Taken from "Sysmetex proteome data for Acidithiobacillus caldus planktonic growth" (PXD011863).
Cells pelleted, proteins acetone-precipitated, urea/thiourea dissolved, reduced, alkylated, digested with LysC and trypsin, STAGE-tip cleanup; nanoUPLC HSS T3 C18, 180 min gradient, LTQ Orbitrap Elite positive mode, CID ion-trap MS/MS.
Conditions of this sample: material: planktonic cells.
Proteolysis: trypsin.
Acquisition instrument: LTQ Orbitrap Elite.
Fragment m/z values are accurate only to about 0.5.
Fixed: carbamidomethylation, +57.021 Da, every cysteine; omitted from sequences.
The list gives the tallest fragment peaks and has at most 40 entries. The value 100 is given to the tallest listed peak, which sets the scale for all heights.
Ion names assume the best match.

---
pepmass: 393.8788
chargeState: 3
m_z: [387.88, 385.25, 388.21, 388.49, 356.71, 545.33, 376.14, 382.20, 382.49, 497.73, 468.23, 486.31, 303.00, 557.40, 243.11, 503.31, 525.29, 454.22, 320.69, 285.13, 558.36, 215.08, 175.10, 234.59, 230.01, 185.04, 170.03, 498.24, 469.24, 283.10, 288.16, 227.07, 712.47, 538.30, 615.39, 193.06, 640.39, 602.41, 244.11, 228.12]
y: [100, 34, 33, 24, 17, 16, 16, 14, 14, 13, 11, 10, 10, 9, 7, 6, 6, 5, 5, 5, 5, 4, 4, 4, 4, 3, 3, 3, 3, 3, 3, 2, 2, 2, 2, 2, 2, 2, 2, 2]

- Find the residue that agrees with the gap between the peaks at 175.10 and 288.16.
  The residue matching the gap of 113.06 is leucine or isoleucine (L/I), residue mass 113.08.

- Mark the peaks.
  175.10 → y1
288.16 → y2
385.25 → y3
486.31 → y4
615.39 → y5
712.47 → y6
356.71 → y6++
468.23 → b4
283.10 → b5++
503.31 → b9++
227.07 → b2-NH3
387.88 → p-H2O+++

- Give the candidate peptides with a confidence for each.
  SRHSPETPLR 0.99

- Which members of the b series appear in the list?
  b4, b5 and b9.